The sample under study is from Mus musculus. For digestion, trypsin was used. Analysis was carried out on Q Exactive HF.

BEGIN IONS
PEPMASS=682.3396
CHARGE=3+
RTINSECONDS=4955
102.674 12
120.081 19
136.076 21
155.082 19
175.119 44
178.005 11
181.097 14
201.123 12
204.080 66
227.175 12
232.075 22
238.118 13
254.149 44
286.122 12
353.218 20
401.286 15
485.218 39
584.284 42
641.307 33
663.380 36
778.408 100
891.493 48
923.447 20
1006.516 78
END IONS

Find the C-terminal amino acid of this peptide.
Residue: arginine (R).

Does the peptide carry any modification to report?
Yes, list carbamidomethylation on C1.

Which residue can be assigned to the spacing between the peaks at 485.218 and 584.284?
The gap amounts to 99.066; the matching residue is valine (V) at residue mass 99.068.

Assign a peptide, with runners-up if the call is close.
C(+57.02)APGVVGPTEADIDFDIIR 0.99

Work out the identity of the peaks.
120.081,F immonium
155.082,int. PG
175.119,y1
204.080,a2
227.175,int. II
232.075,b2
254.149,int. PGV
353.218,int. PGVV
401.286,y3
485.218,b5
584.284,b6
641.307,b7
663.380,y5
778.408,y6
891.493,y7
1006.516,y8

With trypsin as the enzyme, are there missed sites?
No.

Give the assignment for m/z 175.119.
It is y1 at m/z 175.119: the last residue (R), charge 1+.

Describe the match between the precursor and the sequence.
With a calculated m/z of 682.3385, the error comes to +1.7 ppm.